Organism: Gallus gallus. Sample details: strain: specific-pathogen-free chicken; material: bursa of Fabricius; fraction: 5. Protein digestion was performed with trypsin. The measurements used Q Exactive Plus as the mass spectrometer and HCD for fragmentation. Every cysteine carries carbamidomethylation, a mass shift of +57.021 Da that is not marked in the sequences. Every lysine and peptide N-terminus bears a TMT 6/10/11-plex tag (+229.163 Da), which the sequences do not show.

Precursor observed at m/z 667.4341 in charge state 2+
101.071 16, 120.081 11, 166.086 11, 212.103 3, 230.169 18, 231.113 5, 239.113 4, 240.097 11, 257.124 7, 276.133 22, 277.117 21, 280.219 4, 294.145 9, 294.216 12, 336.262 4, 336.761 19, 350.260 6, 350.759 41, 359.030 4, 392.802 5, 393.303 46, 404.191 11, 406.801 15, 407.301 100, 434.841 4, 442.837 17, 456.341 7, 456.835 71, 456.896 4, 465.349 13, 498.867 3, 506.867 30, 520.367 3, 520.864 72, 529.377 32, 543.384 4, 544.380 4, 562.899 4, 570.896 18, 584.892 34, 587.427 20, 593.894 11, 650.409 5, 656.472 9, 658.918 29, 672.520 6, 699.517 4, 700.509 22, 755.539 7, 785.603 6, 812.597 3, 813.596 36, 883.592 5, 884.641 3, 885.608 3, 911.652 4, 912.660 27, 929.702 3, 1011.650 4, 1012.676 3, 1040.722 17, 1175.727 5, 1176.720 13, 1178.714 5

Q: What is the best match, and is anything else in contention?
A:
1) KLIVQQF (prob. 99%)

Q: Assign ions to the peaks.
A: {"101.071": "immonium Q", "120.081": "immonium F", "166.086": "y1", "230.169": "intact tag", "257.124": "int(QQ)", "276.133": "y2-18", "277.117": "y2-17", "294.145": "y2", "404.191": "y3-18", "456.835": "b4^2", "520.864": "b5^2", "584.892": "b6^2", "587.427": "b1", "658.918": "precursor-17^2", "672.520": "a2", "700.509": "b2", "785.603": "a3", "813.596": "b3", "912.660": "b4", "1040.722": "b5"}

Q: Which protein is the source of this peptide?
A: DNA replication licensing factor MCM2 (RCJMB04_4e20, Q5ZLZ1), residues 882 to 888 (not unique: other genes encoding it, 1).